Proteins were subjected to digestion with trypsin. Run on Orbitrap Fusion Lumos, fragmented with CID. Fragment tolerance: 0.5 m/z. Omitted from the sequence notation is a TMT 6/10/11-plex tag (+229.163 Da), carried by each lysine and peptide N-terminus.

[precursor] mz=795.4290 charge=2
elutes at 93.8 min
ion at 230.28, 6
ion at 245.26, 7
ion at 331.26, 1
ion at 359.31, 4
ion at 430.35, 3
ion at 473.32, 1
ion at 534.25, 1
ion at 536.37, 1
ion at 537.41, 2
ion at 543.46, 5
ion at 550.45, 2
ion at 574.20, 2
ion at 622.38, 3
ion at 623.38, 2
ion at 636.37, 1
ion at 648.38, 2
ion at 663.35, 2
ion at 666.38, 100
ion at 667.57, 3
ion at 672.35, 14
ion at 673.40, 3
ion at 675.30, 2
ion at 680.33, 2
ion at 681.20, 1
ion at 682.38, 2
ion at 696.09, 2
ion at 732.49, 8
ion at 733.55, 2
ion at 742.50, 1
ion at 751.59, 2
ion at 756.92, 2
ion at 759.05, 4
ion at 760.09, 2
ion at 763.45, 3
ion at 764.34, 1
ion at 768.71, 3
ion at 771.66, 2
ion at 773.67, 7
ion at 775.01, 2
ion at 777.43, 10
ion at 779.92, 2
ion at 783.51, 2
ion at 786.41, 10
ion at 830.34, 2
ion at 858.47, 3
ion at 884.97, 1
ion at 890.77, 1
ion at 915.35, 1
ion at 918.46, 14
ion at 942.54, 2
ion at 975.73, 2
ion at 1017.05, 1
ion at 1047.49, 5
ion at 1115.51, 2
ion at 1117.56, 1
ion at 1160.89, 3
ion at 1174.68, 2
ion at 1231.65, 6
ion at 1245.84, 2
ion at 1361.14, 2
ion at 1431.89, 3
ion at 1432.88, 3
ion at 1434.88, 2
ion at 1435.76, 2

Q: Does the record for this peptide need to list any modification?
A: No modification to report.

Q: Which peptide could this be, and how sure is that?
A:
1. EALEWGTTGAGLR, probability 0.99

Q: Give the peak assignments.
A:
359.31 → b_1
430.35 → b_2
543.46 → b_3
672.35 → b_4
673.40 → b_4 13C
732.49 → y_8
733.55 → y_8 13C
786.41 → parent-H2O²⁺
858.47 → b_5
918.46 → y_9
1047.49 → y_10
1231.65 → y_12